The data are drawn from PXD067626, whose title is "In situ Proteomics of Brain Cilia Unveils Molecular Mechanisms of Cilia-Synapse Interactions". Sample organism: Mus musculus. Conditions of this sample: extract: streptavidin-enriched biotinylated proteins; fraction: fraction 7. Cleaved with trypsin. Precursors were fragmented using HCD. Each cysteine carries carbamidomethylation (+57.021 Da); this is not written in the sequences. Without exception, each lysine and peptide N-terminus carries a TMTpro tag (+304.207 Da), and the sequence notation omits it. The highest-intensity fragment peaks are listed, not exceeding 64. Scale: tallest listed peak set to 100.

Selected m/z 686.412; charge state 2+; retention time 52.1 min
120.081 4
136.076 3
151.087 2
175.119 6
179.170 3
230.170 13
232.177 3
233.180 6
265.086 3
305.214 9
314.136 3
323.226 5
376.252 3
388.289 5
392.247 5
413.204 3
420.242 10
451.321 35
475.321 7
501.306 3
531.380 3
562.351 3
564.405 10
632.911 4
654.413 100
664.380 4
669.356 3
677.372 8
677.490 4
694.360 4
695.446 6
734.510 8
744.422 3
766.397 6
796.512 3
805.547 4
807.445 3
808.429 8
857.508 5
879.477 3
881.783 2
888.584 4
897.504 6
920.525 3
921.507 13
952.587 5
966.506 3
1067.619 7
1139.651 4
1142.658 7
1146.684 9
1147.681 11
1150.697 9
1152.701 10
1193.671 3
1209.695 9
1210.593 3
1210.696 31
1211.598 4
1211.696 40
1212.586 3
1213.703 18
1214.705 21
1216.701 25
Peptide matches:
1. DM(ox)AGLLK - fairly confident
2. GISDMIK - doubtful
The fragments do not clearly separate these candidates.
Modifications: oxidation on M2
Calculated monoisotopic mass: 1370.8089 Da
Bonds covered: 6 of 6
Precursor neutral mass: 1370.809 Da
Labelled peaks (best match): 305.214 intact tag; 392.247 a1; 420.242 b1; 451.321 y1; 564.405 y2; 654.413 precursor-CH4SO++; 677.490 y3; 734.510 y4; 744.422 b5-CH4SO; 805.547 y5; 808.429 b5; 857.508 b6-CH4SO; 888.584 y6-CH4SO; 921.507 b6; 952.587 y6